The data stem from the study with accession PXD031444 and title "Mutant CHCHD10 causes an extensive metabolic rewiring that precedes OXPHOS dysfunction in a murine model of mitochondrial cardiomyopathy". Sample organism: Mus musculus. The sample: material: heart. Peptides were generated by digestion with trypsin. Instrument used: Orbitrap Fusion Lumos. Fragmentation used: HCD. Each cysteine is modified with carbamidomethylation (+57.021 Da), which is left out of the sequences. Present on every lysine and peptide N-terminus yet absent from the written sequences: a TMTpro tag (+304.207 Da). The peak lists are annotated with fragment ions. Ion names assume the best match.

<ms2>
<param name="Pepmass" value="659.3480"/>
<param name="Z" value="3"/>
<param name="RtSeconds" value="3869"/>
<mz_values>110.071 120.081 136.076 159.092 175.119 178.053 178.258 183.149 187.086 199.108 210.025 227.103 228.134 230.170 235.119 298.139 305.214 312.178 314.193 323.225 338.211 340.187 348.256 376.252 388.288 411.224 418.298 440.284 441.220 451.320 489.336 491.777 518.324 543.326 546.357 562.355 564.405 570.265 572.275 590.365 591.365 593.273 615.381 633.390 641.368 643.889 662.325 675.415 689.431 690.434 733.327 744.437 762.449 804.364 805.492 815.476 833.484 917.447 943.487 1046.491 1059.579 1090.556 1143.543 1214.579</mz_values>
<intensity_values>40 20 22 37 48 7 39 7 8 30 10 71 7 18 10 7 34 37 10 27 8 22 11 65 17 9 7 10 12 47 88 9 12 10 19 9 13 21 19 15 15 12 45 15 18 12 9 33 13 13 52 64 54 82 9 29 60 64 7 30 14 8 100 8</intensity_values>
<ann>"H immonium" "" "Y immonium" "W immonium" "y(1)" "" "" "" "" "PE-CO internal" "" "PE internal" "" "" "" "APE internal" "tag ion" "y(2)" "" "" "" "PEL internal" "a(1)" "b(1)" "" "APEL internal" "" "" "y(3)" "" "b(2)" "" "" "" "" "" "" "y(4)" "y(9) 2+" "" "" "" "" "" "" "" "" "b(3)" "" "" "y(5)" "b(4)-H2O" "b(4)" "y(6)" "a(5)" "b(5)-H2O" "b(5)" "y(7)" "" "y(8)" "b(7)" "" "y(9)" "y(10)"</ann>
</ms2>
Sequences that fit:
#1 AIWSAPELAYEEHR 99%
Modifications: only the fixed ones
Elemental formula: C84[13C]7H135N21[15N]2O26
Precursor error: +4.9 ppm
Taxon: Mus musculus
Neutral mass: 1975.022 Da
Order not shown by the fragments: none